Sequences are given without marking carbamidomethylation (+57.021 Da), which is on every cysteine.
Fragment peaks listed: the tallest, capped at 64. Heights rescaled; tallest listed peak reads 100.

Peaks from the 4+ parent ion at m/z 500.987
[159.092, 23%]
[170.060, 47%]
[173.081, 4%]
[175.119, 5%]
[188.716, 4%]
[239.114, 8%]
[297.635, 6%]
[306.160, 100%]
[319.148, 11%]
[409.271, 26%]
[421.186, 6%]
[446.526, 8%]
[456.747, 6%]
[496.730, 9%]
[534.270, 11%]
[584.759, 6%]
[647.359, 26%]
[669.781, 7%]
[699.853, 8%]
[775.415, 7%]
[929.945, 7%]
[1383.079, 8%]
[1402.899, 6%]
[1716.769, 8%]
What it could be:
#1 WDDSVTHTFHQLLDMR (confidence 99%)
Modified residues: none
Molecular formula: C88H129N25O27S
Calculated mass: 1999.9210 Da
Explained intensity: 57%
Measured neutral mass: 1999.919 Da
Order taken from the database: W1-V5, T6-H10
Ion assignments:
159.092 → imm. W
175.119 → y1
239.114 → int TH
306.160 → y2
421.186 → y3
496.730 → p-NH3++++
534.270 → y4
647.359 → y5
699.853 → y11++
775.415 → y6

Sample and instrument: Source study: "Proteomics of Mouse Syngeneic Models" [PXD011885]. The origin of the sample is Mus musculus. The sample: strain: EMT6; tumor type: breast cancer; extract: membrane-enriched fraction. Digested with trypsin. Peptides were fragmented with HCD and the spectra were recorded on Q Exactive.